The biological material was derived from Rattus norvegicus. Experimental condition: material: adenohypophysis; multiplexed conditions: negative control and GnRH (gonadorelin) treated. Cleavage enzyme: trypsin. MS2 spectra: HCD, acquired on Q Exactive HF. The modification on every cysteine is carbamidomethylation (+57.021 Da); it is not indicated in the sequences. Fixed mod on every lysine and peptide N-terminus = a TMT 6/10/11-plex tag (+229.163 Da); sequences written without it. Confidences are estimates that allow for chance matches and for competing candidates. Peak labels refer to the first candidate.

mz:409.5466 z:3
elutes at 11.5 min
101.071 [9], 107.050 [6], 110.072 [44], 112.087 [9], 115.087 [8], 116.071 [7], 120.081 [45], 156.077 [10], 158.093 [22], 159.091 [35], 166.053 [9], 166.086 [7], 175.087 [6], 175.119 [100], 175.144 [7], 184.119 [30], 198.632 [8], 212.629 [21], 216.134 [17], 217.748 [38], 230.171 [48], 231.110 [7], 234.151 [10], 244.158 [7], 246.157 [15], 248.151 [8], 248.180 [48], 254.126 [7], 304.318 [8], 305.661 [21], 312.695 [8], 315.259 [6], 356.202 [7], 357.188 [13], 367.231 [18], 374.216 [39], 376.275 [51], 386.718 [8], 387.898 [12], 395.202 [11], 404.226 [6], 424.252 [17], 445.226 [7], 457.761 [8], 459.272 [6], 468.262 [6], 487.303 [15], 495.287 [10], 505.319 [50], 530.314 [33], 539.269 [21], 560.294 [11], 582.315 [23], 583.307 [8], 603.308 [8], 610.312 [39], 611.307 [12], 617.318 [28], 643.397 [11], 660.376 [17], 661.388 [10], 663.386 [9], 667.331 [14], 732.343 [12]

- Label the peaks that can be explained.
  {"imm. Q": 101.071, "imm. H": 110.072, "imm. R-17": 112.087, "y1-17": 158.093, "imm. W": 159.091, "y1": 175.119, "b1^2": 184.119, "b2^2": 212.629, "whole tag": 230.171, "y2": 246.157, "b3^2": 248.151, "b4^2": 305.661, "y3-18": 356.202, "y3-17": 357.188, "b1": 367.231, "y3": 374.216, "b2": 424.252, "b3": 495.287, "y4": 560.294, "b4": 610.312, "y5": 617.318, "b5": 667.331, "y6": 732.343}

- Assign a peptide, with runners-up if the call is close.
  HGADGWQAR
Confidence: 99%

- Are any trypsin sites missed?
  The peptide contains none.

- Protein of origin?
  Laminin subunit gamma 3 (Lamc3, A0ABK0LIN4), residues 566 to 574 (shared; other genes: 1).

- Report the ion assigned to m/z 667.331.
  That's b5 at m/z 667.331, in other words the first 5 residues (HGADG), charge 1+.